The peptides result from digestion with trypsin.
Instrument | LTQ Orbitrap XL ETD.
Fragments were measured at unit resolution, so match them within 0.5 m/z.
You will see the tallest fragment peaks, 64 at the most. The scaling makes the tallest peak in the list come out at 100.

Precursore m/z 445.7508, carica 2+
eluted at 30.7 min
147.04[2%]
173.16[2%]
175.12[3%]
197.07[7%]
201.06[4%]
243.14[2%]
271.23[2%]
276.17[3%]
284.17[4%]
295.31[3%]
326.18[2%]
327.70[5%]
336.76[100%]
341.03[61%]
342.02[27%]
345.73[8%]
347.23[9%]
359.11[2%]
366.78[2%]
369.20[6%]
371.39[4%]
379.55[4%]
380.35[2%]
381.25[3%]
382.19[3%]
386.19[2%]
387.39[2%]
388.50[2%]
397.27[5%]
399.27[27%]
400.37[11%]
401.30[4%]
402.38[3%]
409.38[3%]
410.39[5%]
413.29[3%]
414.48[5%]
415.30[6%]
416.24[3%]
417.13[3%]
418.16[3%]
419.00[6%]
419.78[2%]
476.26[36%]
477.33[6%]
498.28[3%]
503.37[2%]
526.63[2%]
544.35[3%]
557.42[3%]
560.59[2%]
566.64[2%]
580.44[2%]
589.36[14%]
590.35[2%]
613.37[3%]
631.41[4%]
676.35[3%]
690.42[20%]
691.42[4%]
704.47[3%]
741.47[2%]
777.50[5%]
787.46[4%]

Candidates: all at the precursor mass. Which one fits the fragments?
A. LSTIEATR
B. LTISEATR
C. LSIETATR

Option A, LSTIEATR. Matched b and y ions by option: 12 for A, 8 for B and 8 for C.

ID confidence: 0.99
Matched peaks: 175.12 y1 | 276.17 y2 | 347.23 y3 | 476.26 y4 | 589.36 y5 | 690.42 y6 | 777.50 y7 | 201.06 b2 | 415.30 b4 | 544.35 b5 | 336.76 y6-H2O++ | 284.17 b3-H2O | 397.27 b4-H2O | 173.16 a2 | 477.33 y4 M+1 | 590.35 y5 M+1 | 691.42 y6 M+1